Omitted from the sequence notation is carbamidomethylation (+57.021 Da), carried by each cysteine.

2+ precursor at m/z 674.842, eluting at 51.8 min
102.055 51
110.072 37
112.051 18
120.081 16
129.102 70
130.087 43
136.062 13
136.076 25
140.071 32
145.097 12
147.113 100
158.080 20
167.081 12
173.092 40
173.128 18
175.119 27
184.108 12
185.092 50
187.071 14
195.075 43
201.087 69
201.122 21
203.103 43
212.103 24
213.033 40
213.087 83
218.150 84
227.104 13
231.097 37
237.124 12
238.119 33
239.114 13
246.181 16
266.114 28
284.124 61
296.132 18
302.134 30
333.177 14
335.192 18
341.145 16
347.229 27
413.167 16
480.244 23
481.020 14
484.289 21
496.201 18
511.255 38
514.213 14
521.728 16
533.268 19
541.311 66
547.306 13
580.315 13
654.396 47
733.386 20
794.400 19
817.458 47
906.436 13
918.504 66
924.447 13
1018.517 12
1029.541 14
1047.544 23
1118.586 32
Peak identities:
y1 147.11
b2-H2O 213.09
y1-H2O 129.10
int(AE) 201.09
y5 541.31
y8 918.50
b3-H2O 284.12
a1 102.06
y7 817.46
y6 654.40
a2 203.10
y1-NH3 130.09
int(TA) 173.09
b2 231.10
immonium H 110.07
y10 1118.59
b3 302.13
y3 347.23
immonium Y 136.08
y9 1047.54
int(TV) 201.12
y4 484.29
int(TV-CO) 173.13
b4-H2O 413.17
y2 246.18
b5-H2O 514.21
y9-H2O 1029.54
int(HT) 239.11
int(TA-CO) 145.10
Top candidate: ETAETYLGHTVK
Certainty: very strong
Bond coverage: 10 of 11 | From protein: Heat shock protein 70 (CELE_F44E5.4, G5ECU5) | Precursor neutral mass: 1347.669 Da

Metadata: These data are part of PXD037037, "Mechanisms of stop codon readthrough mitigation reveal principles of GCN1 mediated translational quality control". The study's record names Caenorhabditis elegans and Homo sapiens. Cleaved with trypsin. Fragment spectra were generated by HCD and measured on Q Exactive HF.